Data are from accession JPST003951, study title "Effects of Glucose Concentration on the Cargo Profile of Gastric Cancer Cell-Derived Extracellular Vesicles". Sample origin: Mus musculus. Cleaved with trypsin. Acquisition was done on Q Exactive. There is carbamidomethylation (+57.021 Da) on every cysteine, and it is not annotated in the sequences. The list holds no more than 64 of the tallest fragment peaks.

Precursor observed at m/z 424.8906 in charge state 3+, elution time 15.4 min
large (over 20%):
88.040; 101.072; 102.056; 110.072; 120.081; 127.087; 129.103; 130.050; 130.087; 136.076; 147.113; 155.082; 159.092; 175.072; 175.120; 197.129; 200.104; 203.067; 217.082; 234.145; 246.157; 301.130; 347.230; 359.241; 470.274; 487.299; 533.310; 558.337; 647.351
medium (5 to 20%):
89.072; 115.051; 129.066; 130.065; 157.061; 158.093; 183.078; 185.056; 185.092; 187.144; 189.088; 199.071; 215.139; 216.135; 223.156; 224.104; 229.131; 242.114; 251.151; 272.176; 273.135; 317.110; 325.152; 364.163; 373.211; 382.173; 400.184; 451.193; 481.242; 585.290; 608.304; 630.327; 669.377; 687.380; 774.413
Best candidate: GPSGTVSEAQLAR - 99%
Modified residues: none
Elemental formula: C52H89N17O20
Calculated monoisotopic mass: 1271.6470 Da
Precursor mass error: +2.3 ppm
Intensity explained: 36%
Bonds covered: 10 of 12
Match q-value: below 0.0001
Source protein: Myoferlin (Myof, Q69ZN7)
Location: 168-180
Ion assignments:
101.07 → imm Q
102.06 → imm E
127.09 → a2
155.08 → b2
158.09 → y1-NH3
175.12 → y1
224.10 → b3-H2O
229.13 → y2-NH3
242.11 → b3
246.16 → y2
359.24 → y3
382.17 → b5-H2O
400.18 → b5
470.27 → y4-NH3
481.24 → b6-H2O
487.30 → y4
558.34 → y5
687.38 → y6
774.41 → y7